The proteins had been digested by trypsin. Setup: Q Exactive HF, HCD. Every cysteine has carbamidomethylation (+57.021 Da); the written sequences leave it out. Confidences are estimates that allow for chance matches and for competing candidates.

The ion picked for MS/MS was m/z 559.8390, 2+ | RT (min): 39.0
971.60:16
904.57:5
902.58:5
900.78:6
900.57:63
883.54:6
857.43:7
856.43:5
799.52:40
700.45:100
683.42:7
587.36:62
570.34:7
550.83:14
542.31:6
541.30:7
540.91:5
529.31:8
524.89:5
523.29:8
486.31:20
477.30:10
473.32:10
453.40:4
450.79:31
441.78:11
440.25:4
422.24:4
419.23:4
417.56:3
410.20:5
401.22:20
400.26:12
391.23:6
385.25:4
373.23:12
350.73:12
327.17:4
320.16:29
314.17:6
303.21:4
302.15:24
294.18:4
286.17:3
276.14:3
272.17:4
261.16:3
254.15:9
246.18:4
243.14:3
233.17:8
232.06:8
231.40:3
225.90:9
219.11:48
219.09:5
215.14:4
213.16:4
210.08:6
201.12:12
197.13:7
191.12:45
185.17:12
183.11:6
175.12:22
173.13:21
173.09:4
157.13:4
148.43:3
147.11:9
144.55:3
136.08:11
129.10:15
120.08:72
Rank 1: FATVINGLKR (prob. 99%)
Modifications: none
Molecular formula: C51H87N15O13
Monoisotopic mass: 1117.6608 Da
Mass error: +2.4 ppm
Matched intensity: 76%
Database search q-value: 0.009
Specificity: one end was not made by the enzyme
Assignments:
- y6, 700.45
- Imm-F, 120.08
- y8, 900.57
- y5, 587.36
- b2, 219.11
- a2, 191.12
- y7, 799.52
- y8(2+), 450.79
- b3, 320.16
- b3-H2O, 302.15
- y1, 175.12
- internal-TV-CO, 173.13
- y9(2+), 486.31
- b4-H2O, 401.22
- y9, 971.60
- precursor-H2O(2+), 550.83
- y7(2+), 400.26
- internal-TV, 201.12
- internal-VI-CO, 185.17
- y6(2+), 350.73
- y8-H2O(2+), 441.78
- y9-H2O(2+), 477.30
- y4, 473.32
- y5-NH3, 570.34
- y6-NH3, 683.42
- internal-TV-H2O, 183.11
- a4, 391.23
- y8-NH3, 883.54
- internal-AT, 173.09
- internal-ATVI, 385.25
- b4, 419.23
- y2, 303.21
- internal-VI, 213.16